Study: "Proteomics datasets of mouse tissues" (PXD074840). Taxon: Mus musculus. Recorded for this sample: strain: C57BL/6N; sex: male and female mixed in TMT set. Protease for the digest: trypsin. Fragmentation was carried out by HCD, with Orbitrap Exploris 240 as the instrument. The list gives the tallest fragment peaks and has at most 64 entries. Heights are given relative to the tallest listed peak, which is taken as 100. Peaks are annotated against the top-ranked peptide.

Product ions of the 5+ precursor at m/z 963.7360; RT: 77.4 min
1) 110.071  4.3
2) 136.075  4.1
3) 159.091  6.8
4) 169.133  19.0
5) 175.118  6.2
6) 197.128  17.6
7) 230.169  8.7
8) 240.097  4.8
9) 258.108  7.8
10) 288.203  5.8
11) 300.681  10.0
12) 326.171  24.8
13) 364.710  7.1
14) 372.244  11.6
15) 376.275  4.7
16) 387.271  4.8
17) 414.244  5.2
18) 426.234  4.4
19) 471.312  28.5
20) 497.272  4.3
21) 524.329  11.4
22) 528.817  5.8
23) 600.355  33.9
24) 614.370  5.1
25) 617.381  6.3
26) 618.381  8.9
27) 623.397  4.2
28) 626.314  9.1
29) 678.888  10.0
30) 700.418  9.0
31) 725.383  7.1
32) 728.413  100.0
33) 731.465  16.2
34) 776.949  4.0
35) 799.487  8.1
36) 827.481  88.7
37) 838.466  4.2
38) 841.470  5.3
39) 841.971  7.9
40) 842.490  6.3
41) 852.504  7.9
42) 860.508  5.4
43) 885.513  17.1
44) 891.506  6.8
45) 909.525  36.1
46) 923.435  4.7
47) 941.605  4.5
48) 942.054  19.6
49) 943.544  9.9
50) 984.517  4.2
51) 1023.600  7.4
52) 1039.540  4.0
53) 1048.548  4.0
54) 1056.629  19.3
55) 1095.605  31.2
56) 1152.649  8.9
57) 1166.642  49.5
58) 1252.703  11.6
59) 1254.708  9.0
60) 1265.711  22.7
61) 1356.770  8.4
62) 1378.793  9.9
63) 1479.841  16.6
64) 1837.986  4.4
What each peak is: y1 +R (175.118); y2 +I (288.203); y3 +V (387.271); y4 +H (524.329); y5 +V (623.397); y7 +TQ (852.504); y8 +G (909.525); y9 +W (1095.605); y10 +A (1166.642); y11 +V (1265.711); y12 +L (1378.793); y13 +T (1479.841); y17 (1837.986); b2 +[+229.1629]-AA (372.244); b3 +V (471.312); b4 +E (600.355); b5 +Q (728.413); b6 +V (827.481); b8 +PV (1023.600); b9 +E (1152.649); b12 2+ +PYK[+229.1629] (885.513); b13 2+ +I (942.054); b19 2+ (1254.708); y8-H2O (891.506); y15-H2O 2+ (838.466); y19-NH3 2+ (1039.540); a5 (700.418); a6 (799.487); int VP-CO (169.133); int VP (197.128); int EQ-H2O (240.097); int EQ (258.108); int PVE (326.171); int PLSQ (426.234); int PLSQA (497.272); int PYK[+229.1629] (618.381); int PLSQAE (626.314); int PYK[+229.1629]I (731.465); int PYK[+229.1629]IPL (941.605); int PVEPYK[+229.1629] (943.544); imm(H) (110.071); imm(Y) (136.075); imm(W) (159.091); whole tag (230.169)
Interpretation: [+229.1629]-AAVEQVPVEPYK[+229.1629]IPLSQAEVIQEGSDVTLVAWGTQVHVIR
ID confidence: 99%
Precursor mass error: +0.3 ppm
Matched intensity: 84%
Taxon: Mus musculus
Precursor neutral mass: 4813.644 Da